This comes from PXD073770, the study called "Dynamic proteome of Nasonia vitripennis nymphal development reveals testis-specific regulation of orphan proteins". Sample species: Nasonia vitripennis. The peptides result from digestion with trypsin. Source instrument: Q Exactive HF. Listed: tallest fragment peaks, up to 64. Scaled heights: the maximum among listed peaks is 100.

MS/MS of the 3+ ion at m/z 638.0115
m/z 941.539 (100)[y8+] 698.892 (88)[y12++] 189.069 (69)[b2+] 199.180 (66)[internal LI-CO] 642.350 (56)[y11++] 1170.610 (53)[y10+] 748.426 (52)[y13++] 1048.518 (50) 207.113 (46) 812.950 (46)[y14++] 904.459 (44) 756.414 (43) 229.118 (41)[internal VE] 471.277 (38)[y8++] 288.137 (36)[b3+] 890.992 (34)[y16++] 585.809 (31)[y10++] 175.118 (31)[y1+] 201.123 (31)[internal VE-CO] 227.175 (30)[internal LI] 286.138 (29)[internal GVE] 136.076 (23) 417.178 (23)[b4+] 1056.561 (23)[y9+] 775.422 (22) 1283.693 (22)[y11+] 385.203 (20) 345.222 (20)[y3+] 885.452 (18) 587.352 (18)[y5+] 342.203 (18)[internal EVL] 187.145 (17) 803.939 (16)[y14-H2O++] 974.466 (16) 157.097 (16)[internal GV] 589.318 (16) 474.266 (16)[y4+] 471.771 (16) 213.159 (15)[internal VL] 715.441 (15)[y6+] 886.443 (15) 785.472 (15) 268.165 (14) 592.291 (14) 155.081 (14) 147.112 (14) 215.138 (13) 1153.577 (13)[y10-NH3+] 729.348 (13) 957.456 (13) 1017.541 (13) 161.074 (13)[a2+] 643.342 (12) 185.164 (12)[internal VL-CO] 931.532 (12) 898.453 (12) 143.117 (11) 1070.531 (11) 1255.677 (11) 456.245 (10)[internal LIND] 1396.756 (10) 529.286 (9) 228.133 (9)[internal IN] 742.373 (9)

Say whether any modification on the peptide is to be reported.
No modifications to list.

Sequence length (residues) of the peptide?
A total of 17 residues.

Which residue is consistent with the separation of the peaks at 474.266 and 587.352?
The difference is 113.086, which corresponds to leucine or isoleucine (L/I), residue mass 113.084.

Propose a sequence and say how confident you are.
MGVEVLINDPEKLEGIR, 99%

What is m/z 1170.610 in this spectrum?
m/z 1170.610 is labelled y10+, which refers to the last 10 residues (NDPEKLEGIR), charge 1+.